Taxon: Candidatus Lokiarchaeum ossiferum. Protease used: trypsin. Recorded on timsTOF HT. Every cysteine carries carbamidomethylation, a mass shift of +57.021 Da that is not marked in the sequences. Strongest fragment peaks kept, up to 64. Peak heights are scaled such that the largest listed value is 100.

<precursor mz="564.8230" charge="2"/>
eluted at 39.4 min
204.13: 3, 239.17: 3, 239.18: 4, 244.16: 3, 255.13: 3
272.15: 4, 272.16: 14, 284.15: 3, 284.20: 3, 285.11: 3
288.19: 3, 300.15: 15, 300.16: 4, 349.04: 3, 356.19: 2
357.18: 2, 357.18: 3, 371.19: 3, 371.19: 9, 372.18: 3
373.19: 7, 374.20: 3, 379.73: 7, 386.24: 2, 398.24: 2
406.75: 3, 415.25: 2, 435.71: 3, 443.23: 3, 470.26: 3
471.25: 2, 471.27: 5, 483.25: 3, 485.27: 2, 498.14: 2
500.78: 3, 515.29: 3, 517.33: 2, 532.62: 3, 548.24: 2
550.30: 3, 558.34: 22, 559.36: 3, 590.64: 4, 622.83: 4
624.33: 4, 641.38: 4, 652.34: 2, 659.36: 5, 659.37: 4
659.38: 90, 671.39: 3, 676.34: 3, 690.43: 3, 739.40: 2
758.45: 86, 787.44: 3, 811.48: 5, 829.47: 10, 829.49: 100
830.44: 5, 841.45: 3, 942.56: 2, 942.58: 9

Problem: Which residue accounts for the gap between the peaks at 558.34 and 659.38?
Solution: The separation is 101.04, consistent with threonine (T) at residue mass 101.05.

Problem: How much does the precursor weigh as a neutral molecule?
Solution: First m/z − 1.00728, then × 2: 1127.631 Da.

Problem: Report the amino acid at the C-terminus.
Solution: Arginine (R)

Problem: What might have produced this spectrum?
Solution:
#1 DAIAVTGNVLR 99%

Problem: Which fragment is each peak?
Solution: {"y8": 829.49, "y6": 659.38, "y7": 758.45, "y5": 558.34, "b3": 300.15, "a3": 272.16, "b4": 371.19, "y9": 942.58, "y7^2": 379.73, "y8-H2O": 811.48, "y6-H2O": 641.38, "b5": 470.26, "b9": 841.45, "internal IAV": 284.20, "y8^2": 415.25}

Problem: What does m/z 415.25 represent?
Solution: m/z 415.25 is due to y8^2, that is, the last 8 residues (AVTGNVLR), charge 2+.